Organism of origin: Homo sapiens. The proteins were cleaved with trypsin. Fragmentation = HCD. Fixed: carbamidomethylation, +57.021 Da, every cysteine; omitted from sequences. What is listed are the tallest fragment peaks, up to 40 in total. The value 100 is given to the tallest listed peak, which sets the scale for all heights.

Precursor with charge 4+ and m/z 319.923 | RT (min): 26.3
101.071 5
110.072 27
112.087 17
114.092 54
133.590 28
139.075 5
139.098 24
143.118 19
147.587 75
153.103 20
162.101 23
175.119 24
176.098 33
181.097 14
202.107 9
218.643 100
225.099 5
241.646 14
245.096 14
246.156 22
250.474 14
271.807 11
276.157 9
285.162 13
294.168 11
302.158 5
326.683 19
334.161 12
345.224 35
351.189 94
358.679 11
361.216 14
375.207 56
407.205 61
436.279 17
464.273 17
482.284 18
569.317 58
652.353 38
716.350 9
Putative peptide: RHGIPM[+15.9949]SHVAR
Confidence: very high
Modifications: oxidation on M6 | Molecular formula: C53H89N21O14S | Monoisotopic mass: 1275.6619 Da | Explained intensity: 67% | Bond coverage: 9 of 10 | From protein: Low molecular weight phosphotyrosine protein phosphatase (ACP1, P24666) | Protein positions: 66-76 | Residues whose order the peaks leave open: R1-H2
Annotated peaks: 110.07 (imm(H)), 112.09 (imm(R-17)), 139.08 (b2-17^2+), 147.59 (b2^2+), 175.12 (y1), 176.10 (b3^2+), 225.10 (int(SH)), 241.65 (y4^2+), 245.10 (int(PM[+15.9949])), 246.16 (y2), 271.81 (y7^3+), 276.16 (b2-18), 285.16 (y5^2+), 294.17 (b2), 334.16 (b3-17), 345.22 (y3), 351.19 (b3), 358.68 (y6^2+), 375.21 (y7-64^2+), 407.21 (y7^2+), 436.28 (a4), 464.27 (b4), 482.28 (y4), 569.32 (y5), 652.35 (y6-64), 716.35 (y6)